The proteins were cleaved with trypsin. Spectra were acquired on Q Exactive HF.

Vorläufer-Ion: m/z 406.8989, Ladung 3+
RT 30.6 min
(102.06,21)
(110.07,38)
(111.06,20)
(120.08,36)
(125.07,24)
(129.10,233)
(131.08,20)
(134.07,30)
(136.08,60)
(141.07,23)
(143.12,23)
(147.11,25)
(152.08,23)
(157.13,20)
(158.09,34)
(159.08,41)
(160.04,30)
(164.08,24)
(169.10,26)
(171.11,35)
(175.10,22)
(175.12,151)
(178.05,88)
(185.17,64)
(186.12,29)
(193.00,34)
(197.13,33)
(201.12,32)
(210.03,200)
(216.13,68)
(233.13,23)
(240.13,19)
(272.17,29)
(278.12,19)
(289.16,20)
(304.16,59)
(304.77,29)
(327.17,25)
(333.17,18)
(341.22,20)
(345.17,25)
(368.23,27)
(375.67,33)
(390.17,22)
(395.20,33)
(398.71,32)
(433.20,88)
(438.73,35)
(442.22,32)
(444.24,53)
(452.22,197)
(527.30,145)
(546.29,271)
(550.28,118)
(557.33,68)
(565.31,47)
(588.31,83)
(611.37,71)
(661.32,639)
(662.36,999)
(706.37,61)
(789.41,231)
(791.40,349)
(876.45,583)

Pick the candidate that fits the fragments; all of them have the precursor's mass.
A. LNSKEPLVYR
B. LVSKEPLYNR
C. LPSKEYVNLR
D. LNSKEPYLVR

LVSKEPLYNR, option B.

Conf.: 99%
Ions assigned:
662.36  y5
791.40  y6
452.22  y3
175.12  y1
557.33  b5
185.17  a2
136.08  imm. Y
444.24  internal-VSKE
565.31  y4
158.09  y1-NH3
327.17  internal-SKE-H2O
345.17  internal-SKE
102.06  imm. E
289.16  y2